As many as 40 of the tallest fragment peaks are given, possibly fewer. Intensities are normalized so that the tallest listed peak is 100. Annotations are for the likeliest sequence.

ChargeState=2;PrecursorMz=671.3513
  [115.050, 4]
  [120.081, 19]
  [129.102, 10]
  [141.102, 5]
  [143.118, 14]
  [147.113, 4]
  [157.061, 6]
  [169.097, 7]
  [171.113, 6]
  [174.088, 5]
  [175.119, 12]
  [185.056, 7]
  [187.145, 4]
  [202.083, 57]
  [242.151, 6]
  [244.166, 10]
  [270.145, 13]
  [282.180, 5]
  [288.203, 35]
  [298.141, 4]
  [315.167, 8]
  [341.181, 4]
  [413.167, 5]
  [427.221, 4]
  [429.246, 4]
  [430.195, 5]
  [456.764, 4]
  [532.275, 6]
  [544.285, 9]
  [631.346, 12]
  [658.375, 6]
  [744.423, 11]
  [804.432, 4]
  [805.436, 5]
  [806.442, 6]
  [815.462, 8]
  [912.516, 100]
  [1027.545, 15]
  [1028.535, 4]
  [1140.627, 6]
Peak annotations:
912.516 → y8
202.083 → b2
288.203 → y2
1027.545 → y9
631.346 → y5
175.119 → y1
744.423 → y6
315.167 → b3
815.462 → y7
169.097 → internal-PA
185.056 → b2-NH3
532.275 → y4
1140.627 → y10
282.180 → internal-PAL
413.167 → b4-NH3
430.195 → b4
174.088 → a2
141.102 → internal-PA-CO
298.141 → b3-NH3
456.764 → y8++
ID: SNLDPALVEDIR
Probability correct: 0.99
PTMs: none | Calculated monoisotopic mass: 1340.6936 Da | Mass error: -4.1 ppm | Bonds covered: 9 of 11 | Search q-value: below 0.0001 | Organism: Verticillium dahliae | Neutral mass: 1340.688 Da | Order taken from the database: S1-N2, E9-D10

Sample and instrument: Species: Verticillium dahliae JR2. Sample details: strain: JR2; material: mycelium; medium: potato dextrose medium; time: 72 h growth; extract: GFP-Trap affinity pull-down. Proteins were subjected to digestion with trypsin. For these measurements the instrument was Q Exactive HF. Where isotope peaks gave a fragment's charge, it was converted to its singly charged m/z.